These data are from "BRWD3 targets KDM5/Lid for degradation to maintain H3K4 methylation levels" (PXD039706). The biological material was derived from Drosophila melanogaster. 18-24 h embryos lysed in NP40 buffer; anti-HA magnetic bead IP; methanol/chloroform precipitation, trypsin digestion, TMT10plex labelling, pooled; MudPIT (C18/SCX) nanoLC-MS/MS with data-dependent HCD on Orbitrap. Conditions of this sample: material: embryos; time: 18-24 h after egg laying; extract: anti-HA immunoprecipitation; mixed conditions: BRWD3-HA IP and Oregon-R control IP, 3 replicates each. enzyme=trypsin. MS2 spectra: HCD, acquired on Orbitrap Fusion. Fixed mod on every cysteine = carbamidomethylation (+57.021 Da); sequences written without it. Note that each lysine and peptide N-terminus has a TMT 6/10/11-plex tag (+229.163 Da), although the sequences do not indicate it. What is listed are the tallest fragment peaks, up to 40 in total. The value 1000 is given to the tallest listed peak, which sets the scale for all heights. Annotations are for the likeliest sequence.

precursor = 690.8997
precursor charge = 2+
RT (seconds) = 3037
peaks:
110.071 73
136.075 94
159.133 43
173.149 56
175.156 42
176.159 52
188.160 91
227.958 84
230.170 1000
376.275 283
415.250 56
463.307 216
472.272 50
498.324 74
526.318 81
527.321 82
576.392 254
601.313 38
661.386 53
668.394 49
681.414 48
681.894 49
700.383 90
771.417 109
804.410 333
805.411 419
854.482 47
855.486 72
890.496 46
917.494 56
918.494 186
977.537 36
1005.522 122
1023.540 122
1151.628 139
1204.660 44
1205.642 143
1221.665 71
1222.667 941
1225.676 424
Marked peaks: 376.275 [y(1)], 463.307 [y(2)], 681.414 [y(4)], 415.250 [b(2)], 472.272 [b(3)], 601.313 [b(4)], 700.383 [b(5)], 771.417 [b(6)], 918.494 [b(7)], 1005.522 [b(8)], 890.496 [a(7)], 681.894 [precursor-H2O 2+], 230.170 [cleaved tag]
Candidate: GQGEVAFSK, high
Precursor mass error: +2.5 ppm | Cleavages seen: 7 of 8 | Order taken from the database: G1-Q2